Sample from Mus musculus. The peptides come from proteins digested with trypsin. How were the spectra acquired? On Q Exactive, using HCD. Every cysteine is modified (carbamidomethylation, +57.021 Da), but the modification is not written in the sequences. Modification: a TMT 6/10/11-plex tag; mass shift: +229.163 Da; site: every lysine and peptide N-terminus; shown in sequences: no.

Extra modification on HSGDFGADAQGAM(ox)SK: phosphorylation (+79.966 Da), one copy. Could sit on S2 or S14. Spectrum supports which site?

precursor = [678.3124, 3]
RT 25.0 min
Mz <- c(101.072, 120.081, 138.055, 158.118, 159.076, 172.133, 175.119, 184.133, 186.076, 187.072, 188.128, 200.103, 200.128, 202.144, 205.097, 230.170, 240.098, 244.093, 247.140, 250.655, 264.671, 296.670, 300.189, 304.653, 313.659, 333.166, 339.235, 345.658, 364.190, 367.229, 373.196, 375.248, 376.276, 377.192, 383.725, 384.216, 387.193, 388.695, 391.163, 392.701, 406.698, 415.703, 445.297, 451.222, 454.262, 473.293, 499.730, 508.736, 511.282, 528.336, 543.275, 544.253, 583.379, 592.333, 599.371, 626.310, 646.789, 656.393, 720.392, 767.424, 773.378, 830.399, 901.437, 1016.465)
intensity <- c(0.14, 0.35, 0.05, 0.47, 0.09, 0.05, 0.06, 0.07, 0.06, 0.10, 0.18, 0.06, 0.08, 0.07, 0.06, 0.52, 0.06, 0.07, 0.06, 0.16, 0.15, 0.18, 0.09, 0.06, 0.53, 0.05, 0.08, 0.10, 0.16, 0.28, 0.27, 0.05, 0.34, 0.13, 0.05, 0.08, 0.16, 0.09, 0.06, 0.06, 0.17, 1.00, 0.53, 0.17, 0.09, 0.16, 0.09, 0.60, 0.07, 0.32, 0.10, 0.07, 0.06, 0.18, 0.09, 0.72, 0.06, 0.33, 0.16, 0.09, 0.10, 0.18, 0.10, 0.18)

b6++ at 415.703, b8++ at 508.736 and b4 at 626.310 can be matched with the modification on S14, but not with it on S2. It sits on S14: HSGDFGADAQGAM(ox)S(ph)K.

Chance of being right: 99%
Fragment assignments: 101.07 -> imm(Q), 120.08 -> imm(F), 159.08 -> AD-CO internal, 187.07 -> AD internal, 200.10 -> AQ internal, 205.10 -> FG internal, 230.17 -> tag ion, 244.09 -> GAD internal, 247.14 -> b3-H2O++, 296.67 -> y3-H3PO4++, 304.65 -> b4-H2O++, 313.66 -> b4++, 339.24 -> a1, 345.66 -> y3++, 367.23 -> b1, 376.28 -> y1, 387.19 -> b5++, 391.16 -> DFGA internal, 406.70 -> b6-H2O++, 415.70 -> b6++, 445.30 -> y2-H3PO4, 451.22 -> b7++, 454.26 -> b2, 499.73 -> b8-H2O++, 508.74 -> b8++, 511.28 -> b3, 543.28 -> y2, 544.25 -> b9++, 592.33 -> y3-H3PO4, 626.31 -> b4, 720.39 -> y5-H3PO4, 773.38 -> b5, 830.40 -> b6, 901.44 -> b7, 1016.47 -> b8